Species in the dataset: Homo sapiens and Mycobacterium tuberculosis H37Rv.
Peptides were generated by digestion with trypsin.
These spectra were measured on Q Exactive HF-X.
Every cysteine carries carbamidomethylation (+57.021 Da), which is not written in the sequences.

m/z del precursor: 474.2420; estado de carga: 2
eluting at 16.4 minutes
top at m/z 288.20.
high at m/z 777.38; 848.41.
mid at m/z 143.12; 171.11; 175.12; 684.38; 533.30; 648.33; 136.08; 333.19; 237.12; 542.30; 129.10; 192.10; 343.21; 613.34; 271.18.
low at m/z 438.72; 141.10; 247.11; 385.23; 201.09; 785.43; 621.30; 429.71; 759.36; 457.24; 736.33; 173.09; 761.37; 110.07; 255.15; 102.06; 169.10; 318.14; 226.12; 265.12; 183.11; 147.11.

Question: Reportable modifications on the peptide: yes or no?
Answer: No modification to report.

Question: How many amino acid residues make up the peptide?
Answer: 9 residues long.

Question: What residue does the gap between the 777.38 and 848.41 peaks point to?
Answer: They sit 71.03 apart, and that matches alanine (A) (residue mass 71.04).

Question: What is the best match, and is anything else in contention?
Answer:
  VAEDSLASR | 99%

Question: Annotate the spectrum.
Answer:
- y1, 175.12
- y3, 333.19
- y5, 533.30
- y6, 648.33
- y7, 777.38
- y8, 848.41
- b2, 171.11
- y7-H2O, 759.36
- a2, 143.12
- immonium E, 102.06

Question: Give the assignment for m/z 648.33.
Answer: m/z 648.33: y6, the last 6 residues (DSLASR), charge 1+.